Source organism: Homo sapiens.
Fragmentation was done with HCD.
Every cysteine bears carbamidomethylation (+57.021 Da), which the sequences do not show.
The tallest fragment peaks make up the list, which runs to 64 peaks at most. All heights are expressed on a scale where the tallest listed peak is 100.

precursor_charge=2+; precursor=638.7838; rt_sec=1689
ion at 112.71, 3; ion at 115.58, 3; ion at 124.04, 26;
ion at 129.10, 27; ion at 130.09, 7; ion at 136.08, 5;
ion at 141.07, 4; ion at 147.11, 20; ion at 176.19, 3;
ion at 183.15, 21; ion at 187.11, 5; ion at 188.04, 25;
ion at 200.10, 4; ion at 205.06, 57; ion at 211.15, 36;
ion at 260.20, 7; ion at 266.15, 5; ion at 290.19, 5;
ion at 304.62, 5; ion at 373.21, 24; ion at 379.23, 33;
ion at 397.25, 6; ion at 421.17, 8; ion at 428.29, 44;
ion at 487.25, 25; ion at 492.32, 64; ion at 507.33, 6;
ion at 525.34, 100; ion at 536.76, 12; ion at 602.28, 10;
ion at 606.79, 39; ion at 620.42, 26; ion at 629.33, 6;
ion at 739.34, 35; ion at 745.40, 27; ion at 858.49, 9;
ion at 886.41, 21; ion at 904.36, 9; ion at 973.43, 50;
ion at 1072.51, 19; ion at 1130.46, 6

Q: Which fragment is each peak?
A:
m/z 147.11: y1 +K
m/z 373.21: y3 +PE
m/z 487.25: y4 +N
m/z 602.28: y5 +D
m/z 739.34: y6 +H
m/z 886.41: y7 +F
m/z 973.43: y8 +S
m/z 1072.51: y9 +V
m/z 536.76: y9(2+)
m/z 205.06: b2 +GM(+15.99)
m/z 904.36: b8
m/z 1130.46: b10 +PE
m/z 129.10: y1-18
m/z 130.09: y1-17
m/z 141.07: b2-64
m/z 606.79: precursor-64(2+)

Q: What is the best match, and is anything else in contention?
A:
1. GM(+15.99)VSFHDNPEK [0.99]

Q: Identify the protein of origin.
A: COP9 signalosome complex subunit 3 (COPS3, Q9UNS2), residues 356 to 366.

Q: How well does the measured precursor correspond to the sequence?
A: Compared with the calculated m/z (638.7850), the error amounts to -1.8 ppm.